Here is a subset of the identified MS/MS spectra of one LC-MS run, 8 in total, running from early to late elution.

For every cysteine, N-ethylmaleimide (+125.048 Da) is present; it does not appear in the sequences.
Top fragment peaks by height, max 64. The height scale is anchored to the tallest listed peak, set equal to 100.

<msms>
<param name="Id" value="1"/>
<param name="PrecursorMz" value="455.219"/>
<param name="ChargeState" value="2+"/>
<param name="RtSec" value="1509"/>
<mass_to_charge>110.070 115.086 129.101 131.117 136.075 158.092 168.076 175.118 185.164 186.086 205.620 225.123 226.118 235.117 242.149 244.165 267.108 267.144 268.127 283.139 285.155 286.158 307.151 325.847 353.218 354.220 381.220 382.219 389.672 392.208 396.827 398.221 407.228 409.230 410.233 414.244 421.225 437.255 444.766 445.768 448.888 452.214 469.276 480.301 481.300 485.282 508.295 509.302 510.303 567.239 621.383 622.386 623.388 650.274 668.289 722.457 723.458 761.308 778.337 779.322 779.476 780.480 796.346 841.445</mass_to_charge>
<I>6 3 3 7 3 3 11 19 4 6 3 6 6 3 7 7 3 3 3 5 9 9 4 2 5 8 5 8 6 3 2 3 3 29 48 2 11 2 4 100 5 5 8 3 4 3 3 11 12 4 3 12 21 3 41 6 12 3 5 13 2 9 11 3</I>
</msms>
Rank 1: IQTDW(+31.99)SK
P(correct): 90%
Next best: none close
Marked peaks: 452.214 = y3 | 567.239 = y4 | 668.289 = y5 | 796.346 = y6 | 242.149 = b2 | 129.101 = y1-H2O | 650.274 = y5-H2O | 778.337 = y6-H2O | 779.322 = y6-NH3 | 389.672 = y6-H2O++ | 225.123 = b2-NH3

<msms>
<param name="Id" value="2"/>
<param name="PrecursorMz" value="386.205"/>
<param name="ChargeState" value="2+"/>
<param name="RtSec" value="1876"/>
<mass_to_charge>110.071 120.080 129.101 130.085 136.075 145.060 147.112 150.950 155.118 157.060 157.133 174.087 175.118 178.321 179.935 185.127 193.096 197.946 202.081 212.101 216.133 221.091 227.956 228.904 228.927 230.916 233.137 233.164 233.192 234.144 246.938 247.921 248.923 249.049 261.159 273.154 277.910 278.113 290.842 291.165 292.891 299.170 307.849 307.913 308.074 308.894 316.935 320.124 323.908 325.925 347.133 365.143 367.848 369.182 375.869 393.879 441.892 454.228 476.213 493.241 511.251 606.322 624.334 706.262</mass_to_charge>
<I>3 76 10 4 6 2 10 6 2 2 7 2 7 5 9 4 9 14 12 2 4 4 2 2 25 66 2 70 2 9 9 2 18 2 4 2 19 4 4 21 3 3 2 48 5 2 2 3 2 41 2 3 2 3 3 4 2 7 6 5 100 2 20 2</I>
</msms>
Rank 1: FIGYGSK
P(correct): 99%
Next best: none close
Marked peaks: 147.112 = y1 | 234.144 = y2 | 291.165 = y3 | 454.228 = y4 | 511.251 = y5 | 624.334 = y6 | 261.159 = b2 | 129.101 = y1-H2O | 130.085 = y1-NH3 | 216.133 = y2-H2O | 273.154 = y3-H2O | 493.241 = y5-H2O | 606.322 = y6-H2O | 233.164 = a2 | 145.060 = internal GS | 193.096 = internal GY-CO | 221.091 = internal GY | 278.113 = internal GYG | 365.143 = internal GYGS | 120.080 = Imm-F | 136.075 = Imm-Y

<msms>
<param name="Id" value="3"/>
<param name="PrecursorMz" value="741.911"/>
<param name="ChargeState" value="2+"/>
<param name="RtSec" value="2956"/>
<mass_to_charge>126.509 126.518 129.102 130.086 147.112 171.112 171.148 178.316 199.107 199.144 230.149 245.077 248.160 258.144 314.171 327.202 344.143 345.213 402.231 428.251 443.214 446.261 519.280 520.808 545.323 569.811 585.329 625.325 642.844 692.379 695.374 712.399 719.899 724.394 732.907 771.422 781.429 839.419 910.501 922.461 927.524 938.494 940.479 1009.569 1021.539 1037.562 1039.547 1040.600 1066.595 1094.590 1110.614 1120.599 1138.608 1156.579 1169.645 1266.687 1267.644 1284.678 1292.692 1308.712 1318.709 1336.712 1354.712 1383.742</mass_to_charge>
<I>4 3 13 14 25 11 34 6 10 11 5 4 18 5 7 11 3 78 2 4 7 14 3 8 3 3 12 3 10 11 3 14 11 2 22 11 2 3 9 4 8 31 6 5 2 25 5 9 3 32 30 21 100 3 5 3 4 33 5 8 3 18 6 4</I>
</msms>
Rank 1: VVDEIRPEVTPTK
P(correct): 99%
Next best: none close
Marked peaks: 147.112 = y1 | 248.160 = y2 | 345.213 = y3 | 446.261 = y4 | 545.323 = y5 | 771.422 = y7 | 927.524 = y8 | 1040.600 = y9 | 520.808 = y9++ | 1169.645 = y10 | 585.329 = y10++ | 1284.678 = y11 | 642.844 = y11++ | 1383.742 = y12 | 692.379 = y12++ | 199.144 = b2 | 314.171 = b3 | 443.214 = b4 | 712.399 = b6 | 938.494 = b8 | 1037.562 = b9 | 519.280 = b9++ | 1138.608 = b10 | 569.811 = b10++ | 1336.712 = b12 | 129.102 = y1-H2O | 130.086 = y1-NH3 | 230.149 = y2-H2O | 327.202 = y3-H2O | 428.251 = y4-H2O | 910.501 = y8-NH3 | 1267.644 = y11-NH3 | 695.374 = b6-NH3 | 1120.599 = b10-H2O | 1318.709 = b12-H2O | 171.148 = a2 | 1009.569 = a9 | 1110.614 = a10 | 1308.712 = a12 | 732.907 = parent-H2O++ | 171.112 = internal TP-CO | 199.107 = internal TP | 245.077 = internal DE | 344.143 = internal VDE

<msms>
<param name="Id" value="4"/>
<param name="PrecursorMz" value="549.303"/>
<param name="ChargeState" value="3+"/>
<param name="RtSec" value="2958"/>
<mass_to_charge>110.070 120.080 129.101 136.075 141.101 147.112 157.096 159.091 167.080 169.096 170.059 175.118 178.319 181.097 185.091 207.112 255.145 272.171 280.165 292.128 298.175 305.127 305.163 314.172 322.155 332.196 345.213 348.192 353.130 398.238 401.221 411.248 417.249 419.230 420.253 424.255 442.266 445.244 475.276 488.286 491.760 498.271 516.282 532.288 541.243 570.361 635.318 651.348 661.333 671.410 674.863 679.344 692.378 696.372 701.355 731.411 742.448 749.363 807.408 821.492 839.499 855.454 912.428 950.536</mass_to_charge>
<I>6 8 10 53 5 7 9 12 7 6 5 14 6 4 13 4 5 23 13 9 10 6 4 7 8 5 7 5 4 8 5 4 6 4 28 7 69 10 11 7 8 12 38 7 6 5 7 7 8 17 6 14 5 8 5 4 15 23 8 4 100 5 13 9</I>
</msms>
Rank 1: PSLFAYQPATKPPTK
P(correct): 99%
Next best: none close
Marked peaks: 147.112 = y1 | 345.213 = y3 | 442.266 = y4 | 570.361 = y5 | 671.410 = y6 | 742.448 = y7 | 839.499 = y8 | 420.253 = y8++ | 674.863 = y12++ | 731.411 = y13++ | 185.091 = b2 | 298.175 = b3 | 445.244 = b4 | 516.282 = b5 | 679.344 = b6 | 807.408 = b7 | 651.348 = b12++ | 129.101 = y1-H2O | 424.255 = y4-H2O | 821.492 = y8-H2O | 411.248 = y8-H2O++ | 950.536 = y9-NH3 | 475.276 = y9-H2O++ | 167.080 = b2-H2O | 280.165 = b3-H2O | 498.271 = b5-H2O | 661.333 = b6-H2O | 157.096 = a2 | 417.249 = a4 | 488.286 = a5 | 141.101 = internal PA-CO | 169.096 = internal PA | 292.128 = internal YQ | 332.196 = internal LFA | 348.192 = internal SLF | 398.238 = internal PATK | 419.230 = internal SLFA | 120.080 = Imm-F | 136.075 = Imm-Y

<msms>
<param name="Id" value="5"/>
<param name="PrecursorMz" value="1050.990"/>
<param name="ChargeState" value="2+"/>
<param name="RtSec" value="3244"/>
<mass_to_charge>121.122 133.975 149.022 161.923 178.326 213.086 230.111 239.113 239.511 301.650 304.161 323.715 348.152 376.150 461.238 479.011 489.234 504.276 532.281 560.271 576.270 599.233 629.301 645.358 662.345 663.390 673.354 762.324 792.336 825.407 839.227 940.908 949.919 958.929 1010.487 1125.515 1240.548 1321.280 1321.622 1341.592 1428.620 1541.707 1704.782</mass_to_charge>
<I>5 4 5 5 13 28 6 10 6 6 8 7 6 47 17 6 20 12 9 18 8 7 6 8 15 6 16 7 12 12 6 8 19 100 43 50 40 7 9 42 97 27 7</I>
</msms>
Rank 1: LAPDYLSTDN(+0.98)GQYSATVER
P(correct): 99%
Next best: none close
Marked peaks: 304.161 = y2 | 504.276 = y4 | 662.345 = y6 | 825.407 = y7 | 1010.487 = y9 | 1125.515 = y10 | 1240.548 = y11 | 1341.592 = y12 | 1428.620 = y13 | 1541.707 = y14 | 1704.782 = y15 | 958.929 = y17++ | 560.271 = b5 | 673.354 = b6 | 949.919 = y17-H2O++ | 645.358 = a6 | 213.086 = internal PD | 376.150 = internal PDY | 489.234 = internal PDYL | 576.270 = internal PDYLS

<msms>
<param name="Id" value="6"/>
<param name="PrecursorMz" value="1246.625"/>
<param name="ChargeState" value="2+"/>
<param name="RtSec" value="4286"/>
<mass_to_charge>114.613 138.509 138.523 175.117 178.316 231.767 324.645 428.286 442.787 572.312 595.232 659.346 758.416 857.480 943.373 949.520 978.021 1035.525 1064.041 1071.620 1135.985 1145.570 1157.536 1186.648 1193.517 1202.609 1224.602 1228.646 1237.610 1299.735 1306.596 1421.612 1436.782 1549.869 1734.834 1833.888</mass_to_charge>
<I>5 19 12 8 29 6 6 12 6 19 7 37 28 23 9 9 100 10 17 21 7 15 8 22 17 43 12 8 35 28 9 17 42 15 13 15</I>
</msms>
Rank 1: TTYGN(+0.98)GGQYIHLDTLVVSPTAQR
P(correct): 98%
Next best: none close
Marked peaks: 175.117 = y1 | 572.312 = y5 | 659.346 = y6 | 758.416 = y7 | 857.480 = y8 | 1071.620 = y10 | 1186.648 = y11 | 1299.735 = y12 | 1436.782 = y13 | 1549.869 = y14 | 949.520 = y17++ | 978.021 = y18++ | 1035.525 = y19++ | 1064.041 = y20++ | 1145.570 = y21++ | 595.232 = b6 | 943.373 = b9 | 1193.517 = b11 | 1306.596 = b12 | 1421.612 = b13 | 1734.834 = b16 | 1833.888 = b17 | 1237.610 = parent-H2O++

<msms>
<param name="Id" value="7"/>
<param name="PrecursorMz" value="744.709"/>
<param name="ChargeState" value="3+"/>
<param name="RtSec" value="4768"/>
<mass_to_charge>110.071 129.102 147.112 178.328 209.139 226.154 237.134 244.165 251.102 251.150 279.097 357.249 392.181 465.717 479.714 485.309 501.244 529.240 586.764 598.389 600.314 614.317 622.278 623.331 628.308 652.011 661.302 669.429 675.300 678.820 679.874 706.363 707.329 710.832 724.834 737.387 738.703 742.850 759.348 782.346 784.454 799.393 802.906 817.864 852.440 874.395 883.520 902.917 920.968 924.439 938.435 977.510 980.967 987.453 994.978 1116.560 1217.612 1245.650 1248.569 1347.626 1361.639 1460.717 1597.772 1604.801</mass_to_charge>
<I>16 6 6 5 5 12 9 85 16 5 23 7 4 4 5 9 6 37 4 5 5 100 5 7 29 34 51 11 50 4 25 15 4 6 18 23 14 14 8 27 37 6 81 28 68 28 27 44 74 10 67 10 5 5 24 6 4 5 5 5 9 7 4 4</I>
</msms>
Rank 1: DYIHVMDLAD(-18.01)GHVDALGALPK
P(correct): 85%
Next best: anything else - 15%
Marked peaks: 147.112 = y1 | 244.165 = y2 | 357.249 = y3 | 485.309 = y5 | 598.389 = y6 | 669.429 = y7 | 784.454 = y8 | 883.520 = y9 | 1245.650 = y13 | 623.331 = y13++ | 679.874 = y14++ | 737.387 = y15++ | 1604.801 = y16 | 802.906 = y16++ | 852.440 = y17++ | 920.968 = y18++ | 614.317 = y18+++ | 977.510 = y19++ | 652.011 = y19+++ | 706.363 = y20+++ | 279.097 = b2 | 392.181 = b3 | 529.240 = b4 | 628.308 = b5 | 759.348 = b6 | 987.453 = b8 | 675.300 = b12++ | 724.834 = b13++ | 782.346 = b14++ | 817.864 = b15++ | 902.917 = b17++ | 938.435 = b18++ | 994.978 = b19++ | 129.102 = y1-H2O | 226.154 = y2-H2O | 251.102 = a2 | 501.244 = a4 | 600.314 = a5 | 738.703 = parent-H2O+++ | 1116.560 = parent++ | 209.139 = internal HV-CO | 237.134 = internal HV | 251.150 = internal IH | 110.071 = Imm-H

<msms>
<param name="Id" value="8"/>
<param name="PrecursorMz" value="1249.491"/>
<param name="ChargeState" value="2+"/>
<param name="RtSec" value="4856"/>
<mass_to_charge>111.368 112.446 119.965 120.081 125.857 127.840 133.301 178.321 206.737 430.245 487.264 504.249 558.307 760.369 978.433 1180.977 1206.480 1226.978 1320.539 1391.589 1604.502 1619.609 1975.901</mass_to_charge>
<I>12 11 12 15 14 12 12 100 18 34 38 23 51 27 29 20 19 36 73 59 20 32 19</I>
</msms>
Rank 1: FLGGECECAGGCSM(+15.99)SDAGPWK at M+2
P(correct): 90%
Next best: none close
Marked peaks: 430.245 = y3 | 487.264 = y4 | 558.307 = y5 | 760.369 = y7 | 504.249 = b5 | 120.081 = Imm-F

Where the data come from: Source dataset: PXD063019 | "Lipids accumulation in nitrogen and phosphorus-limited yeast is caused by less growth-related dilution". Species listed for the study: Yarrowia lipolytica and Rhodotorula toruloides. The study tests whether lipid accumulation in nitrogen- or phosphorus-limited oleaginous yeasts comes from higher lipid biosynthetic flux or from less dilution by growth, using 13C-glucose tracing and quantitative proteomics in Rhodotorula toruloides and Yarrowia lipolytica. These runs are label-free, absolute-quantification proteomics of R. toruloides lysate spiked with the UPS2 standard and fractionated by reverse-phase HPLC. Sample conditions: strain: IFO0880; material: cells; method: label-free data-dependent acquisition, Orbitrap Fusion Lumos. Proteolysis: trypsin. Dissociation method: HCD.